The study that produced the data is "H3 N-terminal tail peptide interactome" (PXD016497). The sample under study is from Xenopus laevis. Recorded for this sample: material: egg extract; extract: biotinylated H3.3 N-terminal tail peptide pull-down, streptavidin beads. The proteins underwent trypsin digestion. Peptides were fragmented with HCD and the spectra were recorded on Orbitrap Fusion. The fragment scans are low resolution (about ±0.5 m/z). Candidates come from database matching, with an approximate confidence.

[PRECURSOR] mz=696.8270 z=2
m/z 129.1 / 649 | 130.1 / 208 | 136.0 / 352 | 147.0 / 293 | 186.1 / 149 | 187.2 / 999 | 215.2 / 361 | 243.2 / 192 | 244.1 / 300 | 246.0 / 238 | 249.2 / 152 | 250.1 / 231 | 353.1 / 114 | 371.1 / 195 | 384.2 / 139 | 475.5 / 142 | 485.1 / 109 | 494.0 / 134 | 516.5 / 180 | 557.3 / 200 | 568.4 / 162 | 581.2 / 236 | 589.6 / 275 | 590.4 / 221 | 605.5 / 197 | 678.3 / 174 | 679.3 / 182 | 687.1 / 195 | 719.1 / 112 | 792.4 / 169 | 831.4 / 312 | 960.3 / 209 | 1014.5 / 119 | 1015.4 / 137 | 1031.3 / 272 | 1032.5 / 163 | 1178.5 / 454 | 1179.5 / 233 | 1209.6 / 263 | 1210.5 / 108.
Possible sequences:
1) TIFAEHISDECK, probability 0.99
PTMs: none; Formula: C60H93N15O21S; Calculated mass: 1391.6391 Da; Error: +0.2 ppm; Precursor neutral mass: 1391.639 Da
Assignments: y1 = 147.0, y2 = 250.1, y4 = 494.0, y5 = 581.2, y7 = 831.4, y8 = 960.3, y9 = 1031.3, y9++ = 516.5, y10 = 1178.5, b2 = 215.2, b9 = 1014.5, y1-H2O = 129.1, a2 = 187.2, y9 M+1 = 1032.5, y10 M+1 = 1179.5